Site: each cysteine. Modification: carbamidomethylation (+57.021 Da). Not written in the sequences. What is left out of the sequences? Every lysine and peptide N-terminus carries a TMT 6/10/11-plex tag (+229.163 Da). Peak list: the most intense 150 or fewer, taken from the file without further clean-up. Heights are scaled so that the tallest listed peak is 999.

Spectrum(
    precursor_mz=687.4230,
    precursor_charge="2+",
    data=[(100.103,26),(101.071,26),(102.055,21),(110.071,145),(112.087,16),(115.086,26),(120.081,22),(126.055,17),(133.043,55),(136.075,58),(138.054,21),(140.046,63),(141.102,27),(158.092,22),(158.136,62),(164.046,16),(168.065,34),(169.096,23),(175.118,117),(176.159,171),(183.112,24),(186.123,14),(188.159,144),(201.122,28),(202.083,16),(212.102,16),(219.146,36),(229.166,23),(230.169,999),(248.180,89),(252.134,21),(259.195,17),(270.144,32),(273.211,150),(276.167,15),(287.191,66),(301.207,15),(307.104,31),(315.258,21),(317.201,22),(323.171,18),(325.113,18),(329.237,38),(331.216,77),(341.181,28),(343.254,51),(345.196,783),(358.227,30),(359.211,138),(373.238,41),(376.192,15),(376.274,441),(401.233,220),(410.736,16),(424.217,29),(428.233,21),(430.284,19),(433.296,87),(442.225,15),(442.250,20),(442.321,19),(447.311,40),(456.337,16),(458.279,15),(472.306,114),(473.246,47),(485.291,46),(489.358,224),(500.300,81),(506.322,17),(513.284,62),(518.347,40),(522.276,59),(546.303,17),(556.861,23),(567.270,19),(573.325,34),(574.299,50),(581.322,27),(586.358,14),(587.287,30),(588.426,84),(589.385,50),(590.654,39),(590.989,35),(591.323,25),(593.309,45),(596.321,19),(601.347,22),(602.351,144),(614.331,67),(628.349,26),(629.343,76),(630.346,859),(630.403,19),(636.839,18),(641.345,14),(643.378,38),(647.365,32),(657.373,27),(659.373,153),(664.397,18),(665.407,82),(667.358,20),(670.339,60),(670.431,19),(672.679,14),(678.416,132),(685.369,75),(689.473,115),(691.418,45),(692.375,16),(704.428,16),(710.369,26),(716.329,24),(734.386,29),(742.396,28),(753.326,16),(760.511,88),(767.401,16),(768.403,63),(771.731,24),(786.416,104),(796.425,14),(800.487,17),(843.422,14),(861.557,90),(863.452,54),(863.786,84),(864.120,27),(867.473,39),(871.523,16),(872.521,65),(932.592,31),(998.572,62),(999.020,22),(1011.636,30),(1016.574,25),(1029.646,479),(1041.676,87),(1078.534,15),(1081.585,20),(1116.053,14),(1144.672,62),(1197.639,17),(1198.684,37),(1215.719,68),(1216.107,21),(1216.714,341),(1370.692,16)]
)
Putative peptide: DPATATVLK
Probability: 0.99
Runners-up: n/a
Calculated monoisotopic mass: 1372.8332 Da
Error: -1.2 ppm
Intensity explained: 41%
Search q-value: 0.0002
From protein: Uncharacterized protein (NEMVEDRAFT_v1g83316, A7RJ61)
Residues: 325-333
Protein's organism: Nematostella vectensis
Neutral mass: 1372.831 Da
Residues whose order the peaks leave open: none
Peak annotations: 230.17: whole tag; 252.13: int PAT-H2O; 270.14: int PAT; 317.20: a1; 341.18: int PATA; 345.20: b1; 376.27: y1; 442.23: int PATAT; 442.25: b2; 485.29: a3; 489.36: y2; 506.32: y8-H2O^2; 513.28: b3; 588.43: y3; 596.32: b4-H2O; 614.33: b4; 657.37: a5; 667.36: b5-H2O; 678.42: prec-H2O^2; 685.37: b5; 689.47: y4; 760.51: y5; 768.40: b6-H2O; 786.42: b6; 861.56: y6; 867.47: b7-H2O; 932.59: y7; 998.57: b8; 1011.64: y8-H2O; 1029.65: y8

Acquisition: Sample from Nematostella vectensis. Experimental condition: material: decellularized mesoglea (extracellular matrix). Enzyme used for proteolysis: trypsin. MS/MS acquired on Q Exactive.